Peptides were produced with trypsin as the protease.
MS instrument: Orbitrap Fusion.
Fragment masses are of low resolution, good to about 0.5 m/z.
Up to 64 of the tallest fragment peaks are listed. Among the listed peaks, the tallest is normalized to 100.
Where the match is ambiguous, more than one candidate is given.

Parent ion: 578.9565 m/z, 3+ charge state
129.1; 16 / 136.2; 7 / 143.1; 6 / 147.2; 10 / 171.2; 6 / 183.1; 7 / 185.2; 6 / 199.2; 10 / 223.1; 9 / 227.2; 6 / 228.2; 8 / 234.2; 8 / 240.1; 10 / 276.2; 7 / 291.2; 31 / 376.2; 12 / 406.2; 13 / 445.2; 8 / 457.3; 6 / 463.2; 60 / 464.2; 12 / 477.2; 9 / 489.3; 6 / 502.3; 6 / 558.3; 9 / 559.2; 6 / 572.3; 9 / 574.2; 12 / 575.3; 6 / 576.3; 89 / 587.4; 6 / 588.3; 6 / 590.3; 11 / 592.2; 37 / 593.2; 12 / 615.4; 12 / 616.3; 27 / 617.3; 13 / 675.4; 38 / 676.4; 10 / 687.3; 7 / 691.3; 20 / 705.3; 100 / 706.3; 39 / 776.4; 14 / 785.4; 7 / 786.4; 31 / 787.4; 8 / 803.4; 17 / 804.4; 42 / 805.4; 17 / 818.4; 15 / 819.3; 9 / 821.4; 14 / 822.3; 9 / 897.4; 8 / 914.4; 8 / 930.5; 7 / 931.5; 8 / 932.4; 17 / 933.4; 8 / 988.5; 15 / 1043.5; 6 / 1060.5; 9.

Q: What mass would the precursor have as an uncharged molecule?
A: The m/z less the proton mass (1.00728), all multiplied by 3, is 1733.848 Da.

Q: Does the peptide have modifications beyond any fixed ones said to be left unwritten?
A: No modification to report.

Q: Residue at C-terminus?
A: Lysine, K.

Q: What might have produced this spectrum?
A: IPYDTDVQQVLGDGSK
Confidence: 99%
Lower-ranked matches: none

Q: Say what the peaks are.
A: {"y1-H2O": 129.1, "immonium Y": 136.2, "y1": 147.2, "a2": 183.1, "y2": 234.2, "y3": 291.2, "y4": 406.2, "y5-H2O": 445.2, "y9-H2O^2": 457.3, "y5": 463.2, "y5 isotope": 464.2, "b4": 489.3, "y6-H2O": 558.3, "b5-H2O": 572.3, "y6": 576.3, "b5": 590.3, "y7": 675.4, "y7 isotope": 676.4, "b6-H2O": 687.3, "b6": 705.3, "b6 isotope": 706.3, "a7": 776.4, "y8-H2O": 785.4, "y8": 803.4, "b7": 804.4, "b7 isotope": 805.4, "b8-H2O or y9-NH3": 914.4, "y9": 931.5, "b8": 932.4, "b8 isotope": 933.4, "b9-NH3": 1043.5, "b9": 1060.5}

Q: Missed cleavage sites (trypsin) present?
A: It has none.

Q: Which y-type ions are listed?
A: y1, y2, y3, y4, y5, y6, y7, y8 and y9.

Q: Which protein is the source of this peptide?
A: Cytochrome f (petA, Q114L7), residues 92 to 107.

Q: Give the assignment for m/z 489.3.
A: m/z 489.3 represents b4, namely the first 4 residues (IPYD), charge 1+.